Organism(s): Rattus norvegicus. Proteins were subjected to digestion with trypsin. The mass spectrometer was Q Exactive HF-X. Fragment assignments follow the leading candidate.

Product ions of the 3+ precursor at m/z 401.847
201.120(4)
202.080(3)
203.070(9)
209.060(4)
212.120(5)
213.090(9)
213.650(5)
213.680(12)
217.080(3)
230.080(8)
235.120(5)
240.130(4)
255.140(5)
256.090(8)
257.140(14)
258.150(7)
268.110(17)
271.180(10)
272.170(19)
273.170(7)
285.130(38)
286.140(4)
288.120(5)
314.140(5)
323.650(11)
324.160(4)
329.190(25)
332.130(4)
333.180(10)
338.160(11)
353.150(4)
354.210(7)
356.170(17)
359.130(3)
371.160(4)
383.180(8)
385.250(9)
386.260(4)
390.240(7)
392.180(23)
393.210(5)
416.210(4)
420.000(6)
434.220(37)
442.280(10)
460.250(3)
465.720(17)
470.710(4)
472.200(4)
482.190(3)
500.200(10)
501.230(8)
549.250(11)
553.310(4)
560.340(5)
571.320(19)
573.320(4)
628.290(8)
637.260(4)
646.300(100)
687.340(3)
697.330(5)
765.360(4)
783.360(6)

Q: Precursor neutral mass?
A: With 1.00728 as the proton mass, (m/z − 1.00728) × 3 = 1202.519 Da.

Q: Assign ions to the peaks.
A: 333.180 -> y3 +GEK, 434.220 -> y4 +T, 549.250 -> y5 +D, 646.300 -> y6 +P, 323.650 -> y6 2+, 783.360 -> y7 +H, 392.180 -> y7 2+, 465.720 -> y8 2+ +F, 501.230 -> y9 2+ +A, 203.070 -> b2 +DS, 258.150 -> y2-H2O, 416.210 -> y4-H2O, 628.290 -> y6-H2O, 765.360 -> y7-H2O, 383.180 -> y7-H2O 2+, 256.090 -> b3-H2O, 637.260 -> b6-H2O, 217.080 -> internal DT, 235.120 -> internal HP, 288.120 -> internal TGE, 356.170 -> internal AFH, 500.200 -> internal PDTGE

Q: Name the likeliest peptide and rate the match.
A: DSAFHPDTGEK, 0.99

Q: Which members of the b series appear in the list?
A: b2.

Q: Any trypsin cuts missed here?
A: None were missed.

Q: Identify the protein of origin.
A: Sideroflexin-1 (Sfxn1, Q63965), residues 76 to 86; number of other genes with the same peptide: 2.

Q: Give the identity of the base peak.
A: For m/z 646.300, the assignment is y6: the last 6 residues (PDTGEK), charge 1+.